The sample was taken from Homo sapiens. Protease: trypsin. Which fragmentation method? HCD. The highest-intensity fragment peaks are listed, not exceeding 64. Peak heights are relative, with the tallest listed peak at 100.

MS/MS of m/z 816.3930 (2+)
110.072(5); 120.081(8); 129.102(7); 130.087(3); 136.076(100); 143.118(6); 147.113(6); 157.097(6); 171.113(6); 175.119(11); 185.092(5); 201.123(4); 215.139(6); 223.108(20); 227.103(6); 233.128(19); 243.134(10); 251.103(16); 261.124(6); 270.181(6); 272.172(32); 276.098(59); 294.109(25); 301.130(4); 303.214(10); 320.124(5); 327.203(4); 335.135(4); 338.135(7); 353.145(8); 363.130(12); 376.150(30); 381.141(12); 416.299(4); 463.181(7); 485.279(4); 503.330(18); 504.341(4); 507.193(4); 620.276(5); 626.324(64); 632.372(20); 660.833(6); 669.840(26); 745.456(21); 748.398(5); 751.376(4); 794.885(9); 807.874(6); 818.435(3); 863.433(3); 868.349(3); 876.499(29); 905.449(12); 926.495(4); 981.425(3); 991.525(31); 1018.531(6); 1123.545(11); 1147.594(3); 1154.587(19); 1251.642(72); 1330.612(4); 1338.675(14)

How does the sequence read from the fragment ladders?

The neutral mass calculated from the precursor m/z 816.3930 and charge 2+ is 1630.771 Da.

The y series goes from the C-terminus, and its starting value is water plus a proton (19.018):
y1 147.113: +128.095 = K
y2 303.214: +156.101 = R
y3 416.299: +113.085 = L/I
y4 503.330: +87.031 = S
y5 632.372: +129.042 = E
y6 745.456: +113.084 = L/I
y7 876.499: +131.043 = M
y8 991.525: +115.026 = D
y9 1154.587: +163.062 = Y
y10 1251.642: +97.055 = P
y11 1338.675: +87.033 = S
Mass difference, last y ion to MH+: 293.10 = a gap that this step does not resolve

Beginning at a proton (1.007), read the b ions from the N-terminus:
b(n) 294.109: +293.102 = a gap that this step does not resolve
b(n) 381.141: +87.032 = S

These steps get as far as [293.102 Da]SPYDMLESLRK, leaving the gaps open. Any L could be I.

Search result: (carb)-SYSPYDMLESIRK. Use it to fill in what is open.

293.102 = (carb)-SY (calculated 293.101)
Calculated mass 1630.766 Da; observed 1630.771 Da.

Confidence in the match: high
Ion assignments:
136.076,imm Y
1251.642,y10+
626.324,y10++
276.098,b2-H2O+
991.525,y8+
376.150,internal PYD
876.499,y7+
669.840,y11++
294.109,b2+
745.456,y6+
223.108,internal YS-CO
632.372,y5+
233.128,internal PY-CO
1154.587,y9+
503.330,y4+
251.103,internal YS
1338.675,y11+
363.130,b3-H2O+
381.141,b3+
243.134,internal LE
303.214,y2+
353.145,a3+
129.102,y1-H2O+
463.181,internal SPYD
157.097,internal SP-CO
807.874,precursor-NH3++
261.124,internal PY
215.139,internal LE-CO
660.833,y11-H2O++
147.113,y1+
185.092,internal SP
620.276,internal PYDML
201.123,internal SI
751.376,y12++
507.193,internal PYDM
416.299,y3+
130.087,y1-NH3+